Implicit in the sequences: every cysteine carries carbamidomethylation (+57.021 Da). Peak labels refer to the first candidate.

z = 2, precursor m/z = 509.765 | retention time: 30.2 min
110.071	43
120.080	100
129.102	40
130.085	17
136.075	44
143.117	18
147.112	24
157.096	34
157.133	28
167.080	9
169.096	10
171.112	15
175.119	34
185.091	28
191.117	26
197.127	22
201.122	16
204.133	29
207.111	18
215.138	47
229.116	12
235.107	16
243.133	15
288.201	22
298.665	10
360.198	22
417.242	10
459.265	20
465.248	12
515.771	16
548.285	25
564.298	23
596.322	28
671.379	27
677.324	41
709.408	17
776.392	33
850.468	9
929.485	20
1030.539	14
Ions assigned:
175.119  y1 +R
288.201  y2 +I
417.242  y3 +E
548.285  y4 +M
677.324  y5 +E
776.392  y6 +V
243.133  b2 +EL
215.138  a2
Top hit: ELVEMEIR
Estimated probability: 99%
Other candidates: nothing close
Theoretical neutral mass: 1017.5165 Da
Matched intensity: 23%
Bond coverage: 6 of 7
Observed mass: 1017.515 Da
Cleavage: one end was not made by the enzyme
Residues the ladder does not order: E1-L2

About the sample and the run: Sample conditions: organism: human gut metagenome; material: feces (ex vivo cultured gut microbiota). Digest: trypsin. The fragmentation method was HCD, and the measurements were made on Orbitrap Exploris 480.